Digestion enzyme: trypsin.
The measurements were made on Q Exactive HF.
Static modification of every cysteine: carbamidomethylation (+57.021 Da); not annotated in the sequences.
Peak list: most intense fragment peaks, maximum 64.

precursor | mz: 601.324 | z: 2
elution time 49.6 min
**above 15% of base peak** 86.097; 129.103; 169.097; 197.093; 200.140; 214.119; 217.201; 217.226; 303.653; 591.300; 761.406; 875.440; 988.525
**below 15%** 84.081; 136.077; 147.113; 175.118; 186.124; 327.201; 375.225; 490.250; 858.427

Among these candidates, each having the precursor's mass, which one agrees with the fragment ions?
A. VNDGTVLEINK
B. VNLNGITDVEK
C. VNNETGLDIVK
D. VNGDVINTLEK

VNLNGITDVEK, labeled B.

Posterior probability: 0.99
Labelled peaks:
147.113 y1
375.225 y3
490.250 y4
591.300 y5
761.406 y7
875.440 y8
988.525 y9
214.119 b2
327.201 b3
129.103 y1-18
858.427 y8-17
197.093 b2-17
186.124 a2
84.081 imm. K-17
86.097 imm. L/I